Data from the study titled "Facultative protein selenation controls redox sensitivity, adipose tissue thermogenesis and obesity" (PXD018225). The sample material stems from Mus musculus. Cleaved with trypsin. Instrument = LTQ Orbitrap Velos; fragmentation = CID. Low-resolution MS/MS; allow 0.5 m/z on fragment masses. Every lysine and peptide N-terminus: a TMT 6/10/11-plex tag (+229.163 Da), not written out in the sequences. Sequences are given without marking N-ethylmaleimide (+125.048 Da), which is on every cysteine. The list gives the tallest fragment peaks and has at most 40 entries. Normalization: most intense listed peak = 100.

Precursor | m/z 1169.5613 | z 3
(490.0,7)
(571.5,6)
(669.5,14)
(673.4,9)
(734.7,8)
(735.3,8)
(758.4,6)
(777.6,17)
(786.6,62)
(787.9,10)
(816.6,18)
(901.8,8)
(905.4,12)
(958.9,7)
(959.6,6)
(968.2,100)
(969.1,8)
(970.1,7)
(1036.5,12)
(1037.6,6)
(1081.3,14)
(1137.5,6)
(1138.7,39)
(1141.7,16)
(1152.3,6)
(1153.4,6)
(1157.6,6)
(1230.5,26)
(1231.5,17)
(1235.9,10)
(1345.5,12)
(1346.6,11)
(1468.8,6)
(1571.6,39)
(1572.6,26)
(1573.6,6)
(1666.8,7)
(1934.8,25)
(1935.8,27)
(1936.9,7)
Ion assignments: 758.4 is y5, 905.4 is y6 +F, 1036.5 is y7 +M, 1230.5 is y9 +GH, 1345.5 is y10 +N[Deamidated], 673.4 is y10++, 1571.6 is y12 +PE, 786.6 is y12++, 490.0 is b4++, 1141.7 is b5 +Y, 571.5 is b5++, 669.5 is b7++ +PV, 1468.8 is b8 +M, 734.7 is b8++, 816.6 is b9++ +Y, 968.2 is b12++ +STD, 1081.3 is b14++ +PE, 1138.7 is b15++ +N[Deamidated], 1235.9 is b17++ +GH, 1666.8 is b23++, 958.9 is b12-H2O++, 777.6 is y12-H2O++ or y12-NH3++, 1037.6 is y7 isotope, 1231.5 is y9 isotope, 1346.6 is y10 isotope, 1572.6 is y12 isotope
Peptide: YKVEYPVMYSTDPEN[Deamidated]GHMFNCIQR selected as M+1 (probable)
Chemical formula: C151[13C]8H235N35[15N]2O46S3
Calculated mass: 3504.6558 Da
Source protein: Glutathione S-transferase 3, mitochondrial (Mgst3, Q9CPU4)
Protein positions: 36-59
Taxon: Mus musculus
Precursor neutral mass: 3505.662 Da (M+1 peak)